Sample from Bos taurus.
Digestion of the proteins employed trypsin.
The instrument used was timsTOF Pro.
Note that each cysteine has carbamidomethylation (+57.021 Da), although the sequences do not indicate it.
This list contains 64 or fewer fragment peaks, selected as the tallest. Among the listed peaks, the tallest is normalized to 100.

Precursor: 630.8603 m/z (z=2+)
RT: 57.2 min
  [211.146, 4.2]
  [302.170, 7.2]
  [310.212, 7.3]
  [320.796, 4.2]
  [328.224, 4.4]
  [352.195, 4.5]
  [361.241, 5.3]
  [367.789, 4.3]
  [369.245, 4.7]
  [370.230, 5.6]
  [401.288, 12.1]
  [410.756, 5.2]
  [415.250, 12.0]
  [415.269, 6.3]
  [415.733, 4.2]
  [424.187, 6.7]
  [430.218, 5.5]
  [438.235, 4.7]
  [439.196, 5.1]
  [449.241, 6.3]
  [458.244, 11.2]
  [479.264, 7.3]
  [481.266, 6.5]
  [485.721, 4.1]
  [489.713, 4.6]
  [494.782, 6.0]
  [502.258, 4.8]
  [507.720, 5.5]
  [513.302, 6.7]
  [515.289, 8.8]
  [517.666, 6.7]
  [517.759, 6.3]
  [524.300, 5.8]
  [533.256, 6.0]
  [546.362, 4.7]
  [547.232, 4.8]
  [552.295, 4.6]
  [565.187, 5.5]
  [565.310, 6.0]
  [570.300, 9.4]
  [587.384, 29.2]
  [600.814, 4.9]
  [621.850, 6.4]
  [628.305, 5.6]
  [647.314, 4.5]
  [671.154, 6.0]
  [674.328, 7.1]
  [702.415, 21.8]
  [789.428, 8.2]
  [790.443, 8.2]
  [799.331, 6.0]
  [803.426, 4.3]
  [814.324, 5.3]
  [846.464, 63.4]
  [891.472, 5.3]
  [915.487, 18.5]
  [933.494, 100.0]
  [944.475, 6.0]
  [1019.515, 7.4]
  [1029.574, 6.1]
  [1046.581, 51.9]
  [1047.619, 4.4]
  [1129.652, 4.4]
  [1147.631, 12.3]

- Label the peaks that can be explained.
  401.288 = y3 +ILR, 587.384 = y5 +SV, 702.415 = y6 +D, 846.464 = y8 +GS, 933.494 = y9 +S, 1046.581 = y10 +L, 1147.631 = y11 +T, 328.224 = b3 +LTL, 415.250 = b4 +S, 674.328 = b7 +GSD, 915.487 = y9-H2O, 458.244 = y9-H2O²⁺, 1029.574 = y10-NH3, 515.289 = y10-NH3²⁺, 565.310 = y11-H2O²⁺, 310.212 = b3-H2O, 621.850 = prec-H2O²⁺, 302.170 = int(TLS)

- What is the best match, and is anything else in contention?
  * LTLSGSDSVILR (99%)

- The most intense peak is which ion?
  What appears at m/z 933.494 is y9, namely the last 9 residues (SGSDSVILR), charge 1+.

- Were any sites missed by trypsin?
  None present.

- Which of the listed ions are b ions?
  b3, b4 and b7.

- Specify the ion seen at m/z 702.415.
  The identity of the m/z 702.415 peak is y6: the last 6 residues (DSVILR), charge 1+.